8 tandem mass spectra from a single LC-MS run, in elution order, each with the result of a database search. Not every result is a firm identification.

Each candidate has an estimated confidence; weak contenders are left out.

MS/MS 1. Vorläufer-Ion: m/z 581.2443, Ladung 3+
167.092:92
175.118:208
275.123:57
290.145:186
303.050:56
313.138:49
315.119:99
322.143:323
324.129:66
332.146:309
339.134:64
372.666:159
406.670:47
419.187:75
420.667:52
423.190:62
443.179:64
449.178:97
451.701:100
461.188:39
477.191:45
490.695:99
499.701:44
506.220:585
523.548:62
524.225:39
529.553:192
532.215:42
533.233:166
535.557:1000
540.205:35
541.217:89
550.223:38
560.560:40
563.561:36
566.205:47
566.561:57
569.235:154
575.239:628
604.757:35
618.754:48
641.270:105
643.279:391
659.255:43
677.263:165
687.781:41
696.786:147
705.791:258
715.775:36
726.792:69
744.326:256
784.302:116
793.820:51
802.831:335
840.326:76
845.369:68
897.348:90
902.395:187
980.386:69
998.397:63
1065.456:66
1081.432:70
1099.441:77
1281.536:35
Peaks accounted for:
175.118,y1 +R
290.145,y2 +D
419.187,y3 +E
506.220,y4 +S
643.279,y5 +H
322.143,y5++
744.326,y6 +T
372.666,y6++
845.369,y7 +T
423.190,y7++
902.395,y8 +G
451.701,y8++
1065.456,y9 +Y
533.233,y9++
1281.536,y11 +SE
641.270,y11++
705.791,y12++ +E
802.831,y13++ +H(+57.02)
535.557,y13+++
332.146,b2 +HH(+57.02)
461.188,b3 +E
677.263,b5 +SE
339.134,b5++
840.326,b6 +Y
420.667,b6++
897.348,b7 +G
449.178,b7++
998.397,b8 +T
499.701,b8++
1099.441,b9 +T
550.223,b9++
618.754,b10++ +H
726.792,b12++ +SE
784.302,b13++ +D
313.138,y5-H2O++
524.225,y9-H2O++
696.786,y12-H2O++
793.820,y13-H2O++
443.179,b3-H2O
659.255,b5-H2O
980.386,b8-H2O
490.695,b8-H2O++
1081.432,b9-H2O
541.217,b9-H2O++
575.239,p-H2O+++
324.129,internal-H(+57.02)E
540.205,internal-H(+57.02)ESE
Match: HH(+57.02)ESEYGTTHSEDR [0.65]; alternatively H(+57.02)HESEYGTTHSEDR [0.05]

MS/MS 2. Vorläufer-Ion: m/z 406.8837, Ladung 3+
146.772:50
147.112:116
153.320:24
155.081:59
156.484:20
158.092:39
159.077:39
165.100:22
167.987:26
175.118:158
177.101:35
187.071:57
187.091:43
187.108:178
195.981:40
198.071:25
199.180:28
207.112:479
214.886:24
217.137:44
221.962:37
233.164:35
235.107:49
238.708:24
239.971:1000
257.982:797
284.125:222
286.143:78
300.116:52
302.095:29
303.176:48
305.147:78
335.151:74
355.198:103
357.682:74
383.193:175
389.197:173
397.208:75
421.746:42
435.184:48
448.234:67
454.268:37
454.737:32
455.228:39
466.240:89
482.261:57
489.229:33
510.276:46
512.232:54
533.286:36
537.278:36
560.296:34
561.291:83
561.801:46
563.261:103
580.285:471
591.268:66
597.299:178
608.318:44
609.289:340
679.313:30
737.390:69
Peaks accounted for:
147.112,y1 +K
397.208,y3 +SY
512.232,y4 +D
609.289,y5 +P
305.147,y5++
737.390,y6 +K
561.291,y10++
155.081,b2 +PG
284.125,b3 +E
383.193,b4 +V
482.261,b5 +V
355.198,a4
454.268,a5
300.116,internal-PDS
Match: PGEVVKPDSYK [0.99]
Calculated monoisotopic mass: 1217.6292 Da
Residues the ladder does not order: S9-Y10

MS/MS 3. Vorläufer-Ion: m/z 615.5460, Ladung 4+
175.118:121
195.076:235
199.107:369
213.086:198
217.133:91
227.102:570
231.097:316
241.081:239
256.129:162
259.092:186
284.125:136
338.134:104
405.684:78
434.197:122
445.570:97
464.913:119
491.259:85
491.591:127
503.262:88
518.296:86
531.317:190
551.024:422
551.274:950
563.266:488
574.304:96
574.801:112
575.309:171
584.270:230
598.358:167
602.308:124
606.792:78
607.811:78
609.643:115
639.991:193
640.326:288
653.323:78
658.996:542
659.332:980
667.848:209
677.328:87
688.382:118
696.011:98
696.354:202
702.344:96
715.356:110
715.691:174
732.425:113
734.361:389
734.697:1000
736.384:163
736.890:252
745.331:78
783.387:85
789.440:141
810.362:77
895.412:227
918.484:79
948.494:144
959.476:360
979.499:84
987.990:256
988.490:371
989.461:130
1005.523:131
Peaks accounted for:
575.309,y4
789.440,y6 +TI
918.484,y7 +E
1005.523,y8 +S
503.262,y8++
574.304,y10++ +AA
696.354,y12++ +PF
987.990,y17++
658.996,y17+++
734.361,y19+++ +PE
551.024,y19++++
259.092,b2 +EE
988.490,y8-NH3
241.081,b2-H2O
338.134,b3-H2O
231.097,a2
584.270,internal-PENKD
551.274,y19++++ M+1
574.801,y10++ M+1
659.332,y17+++ M+1
734.697,y19+++ M+1
Match: EEPEPENKDPFAASETINKE(+57.02)K [0.15]; alternatively EEPEPENKDPFAASE(+57.02)TINKEK [0.10]; alternatively EEPEPENKDPFAASETINK(+57.02)EK [0.10]

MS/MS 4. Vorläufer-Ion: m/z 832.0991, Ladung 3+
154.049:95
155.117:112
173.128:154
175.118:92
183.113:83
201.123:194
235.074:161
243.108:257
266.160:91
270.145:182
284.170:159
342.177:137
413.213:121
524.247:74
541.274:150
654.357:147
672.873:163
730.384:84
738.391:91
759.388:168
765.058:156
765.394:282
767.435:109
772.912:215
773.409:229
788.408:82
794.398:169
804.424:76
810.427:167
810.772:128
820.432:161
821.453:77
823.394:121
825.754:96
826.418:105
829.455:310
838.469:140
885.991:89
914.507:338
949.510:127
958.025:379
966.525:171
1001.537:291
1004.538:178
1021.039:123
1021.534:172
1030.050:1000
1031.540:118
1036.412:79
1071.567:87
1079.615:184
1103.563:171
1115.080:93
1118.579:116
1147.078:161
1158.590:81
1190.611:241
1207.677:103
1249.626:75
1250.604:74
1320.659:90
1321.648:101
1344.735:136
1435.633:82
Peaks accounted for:
284.170,y2 +HK
413.213,y3 +E
541.274,y4 +Q
654.357,y5 +L
767.435,y6 +L
838.469,y7 +A
966.525,y8 +Q
1079.615,y9 +L
1207.677,y10 +Q
1344.735,y11 +H
672.873,y11++
772.912,y13++ +AE
829.455,y14++ +L
885.991,y15++ +I
914.507,y16++ +G
958.025,y17++ +S
1001.537,y18++ +S
1030.050,y19++ +G
1103.563,y20++ +M(+15.99)
1147.078,y21++ +S
765.058,y21+++
1190.611,y22++ +S
201.123,b2 +LS
266.160,y2-H2O
524.247,y4-NH3
821.453,y7-NH3
949.510,y8-NH3
1021.039,y19-H2O++
1021.534,y19-NH3++
1071.567,y20-CH4SO++
1115.080,y21-CH4SO++
1158.590,y22-CH4SO++
183.113,b2-H2O
270.145,b3-H2O
173.128,a2
810.427,p-CH4SO+++
825.754,p-H2O+++
235.074,internal-SM(+15.99)
765.394,y21+++ M+1
773.409,y13++ M+1
Match: LSSM(+15.99)GSSGILAEHQLQALLQEHK selected as M+1 [0.99]
Calculated monoisotopic mass: 2492.2693 Da
Residues the ladder does not order: A11-E12, H22-K23

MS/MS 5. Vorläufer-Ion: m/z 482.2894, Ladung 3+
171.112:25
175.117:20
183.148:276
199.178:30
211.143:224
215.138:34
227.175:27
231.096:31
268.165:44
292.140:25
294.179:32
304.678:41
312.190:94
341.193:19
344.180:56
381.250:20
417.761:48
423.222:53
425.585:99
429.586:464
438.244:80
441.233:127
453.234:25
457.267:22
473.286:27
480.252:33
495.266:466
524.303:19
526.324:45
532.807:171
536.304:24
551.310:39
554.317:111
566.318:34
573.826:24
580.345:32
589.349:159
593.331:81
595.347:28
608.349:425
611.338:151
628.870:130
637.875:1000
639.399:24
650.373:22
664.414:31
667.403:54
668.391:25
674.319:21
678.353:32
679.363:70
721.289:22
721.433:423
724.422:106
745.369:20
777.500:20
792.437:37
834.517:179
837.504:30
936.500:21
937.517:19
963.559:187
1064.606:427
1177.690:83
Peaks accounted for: no assignments
Match: no reliable match

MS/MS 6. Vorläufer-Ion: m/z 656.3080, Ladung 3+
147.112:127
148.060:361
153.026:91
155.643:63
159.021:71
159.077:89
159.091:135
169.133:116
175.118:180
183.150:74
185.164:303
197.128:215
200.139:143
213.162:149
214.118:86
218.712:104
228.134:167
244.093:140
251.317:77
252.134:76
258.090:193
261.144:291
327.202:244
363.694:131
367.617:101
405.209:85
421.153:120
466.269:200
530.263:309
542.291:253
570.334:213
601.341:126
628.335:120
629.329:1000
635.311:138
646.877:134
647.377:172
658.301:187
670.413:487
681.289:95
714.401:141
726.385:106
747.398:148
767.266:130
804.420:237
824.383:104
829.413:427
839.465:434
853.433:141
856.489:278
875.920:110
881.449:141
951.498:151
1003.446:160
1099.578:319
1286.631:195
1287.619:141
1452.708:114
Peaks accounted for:
148.060,y1 +E
261.144,y2 +I
681.289,y5 +PC(+57.02)Y
197.128,b2 +VP
466.269,b5 +PTA
629.329,b6 +Y
726.385,b7 +P
839.465,b8 +L
1286.631,b13
169.133,a2
421.153,internal-PC(+57.02)Y
530.263,internal-PPTAY
Match: VPPTAYPLTGSSDPC(+57.02)YIE [0.90]
Calculated monoisotopic mass: 1965.9030 Da
Residues the ladder does not order: V1-P2, P3-A5, T9-D13, P14-Y16

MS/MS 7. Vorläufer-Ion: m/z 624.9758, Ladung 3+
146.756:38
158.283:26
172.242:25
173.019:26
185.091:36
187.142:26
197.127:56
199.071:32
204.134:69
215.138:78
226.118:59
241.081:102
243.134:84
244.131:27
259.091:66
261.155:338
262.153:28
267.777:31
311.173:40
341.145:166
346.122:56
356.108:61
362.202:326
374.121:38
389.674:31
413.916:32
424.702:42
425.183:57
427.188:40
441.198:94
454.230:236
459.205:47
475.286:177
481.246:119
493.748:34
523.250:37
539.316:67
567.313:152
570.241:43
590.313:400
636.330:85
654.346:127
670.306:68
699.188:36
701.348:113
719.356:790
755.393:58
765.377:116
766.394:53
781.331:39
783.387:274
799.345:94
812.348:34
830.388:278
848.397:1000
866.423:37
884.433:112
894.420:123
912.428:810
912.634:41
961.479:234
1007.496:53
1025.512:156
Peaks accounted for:
204.134,y2 +GK
261.155,y3 +G
362.202,y4 +T
475.286,y5 +L
590.313,y6 +D
719.356,y7 +E
848.397,y8 +E
424.702,y8++
961.479,y9 +I
481.246,y9++
454.230,b4
567.313,b5 +L
654.346,b6 +S
783.387,b7 +E
912.428,b8 +E
1025.512,b9 +I
244.131,y3-NH3
701.348,y7-H2O
830.388,y8-H2O
636.330,b6-H2O
765.377,b7-H2O
894.420,b8-H2O
1007.496,b9-H2O
539.316,a5
755.393,a7
884.433,a8
187.142,internal-LT-CO
197.127,internal-LT-H2O
215.138,internal-LT
226.118,internal-PQ
241.081,internal-EE-H2O
243.134,internal-EI
259.091,internal-EE
341.145,internal-PQD
346.122,internal-SEE
356.108,internal-EED-H2O
374.121,internal-EED
459.205,internal-LSEE
670.306,internal-PQDLSE
Match: LPQDLSEEIEEDLTGGK [0.75]

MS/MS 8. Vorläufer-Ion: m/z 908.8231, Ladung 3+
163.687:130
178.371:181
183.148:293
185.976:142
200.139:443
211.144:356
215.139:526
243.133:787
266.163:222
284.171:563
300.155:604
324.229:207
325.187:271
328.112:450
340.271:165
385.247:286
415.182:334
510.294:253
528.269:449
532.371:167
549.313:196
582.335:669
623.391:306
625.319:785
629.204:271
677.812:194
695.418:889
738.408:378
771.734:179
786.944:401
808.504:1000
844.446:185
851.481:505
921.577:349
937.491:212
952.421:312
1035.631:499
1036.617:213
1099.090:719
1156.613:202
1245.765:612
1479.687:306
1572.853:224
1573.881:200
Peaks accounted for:
284.171,y2 +HK
582.335,y5 +ANI
695.418,y6 +I
808.504,y7 +I
921.577,y8 +I
1035.631,y9 +N
1245.765,y11 +PL
623.391,y11++
1572.853,y14 +PDD
786.944,y14++
844.446,y15++ +D
937.491,y17++ +AD
1099.090,y20++ +PLL
1156.613,y21++ +D
243.133,b2 +LE
300.155,b3 +G
528.269,b5 +LD
625.319,b6 +P
738.408,b7 +L
851.481,b8 +L
1479.687,b14
266.163,y2-H2O
215.139,a2
183.148,internal-PL-CO
211.144,internal-PL
324.229,internal-PLL
325.187,internal-PLN
328.112,internal-DDP
415.182,internal-EGLD
510.294,internal-PLLAD
Match: LEGLDPLLADDPDDPLNIIIANIHK [0.99]
Calculated monoisotopic mass: 2723.4382 Da
Residues the ladder does not order: L1-E2, A9-D10, P12-D14, P15-L16, A21-I23, H24-K25

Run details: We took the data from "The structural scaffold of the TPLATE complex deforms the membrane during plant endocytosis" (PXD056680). Sample: Arabidopsis thaliana. Enzyme used for proteolysis: trypsin.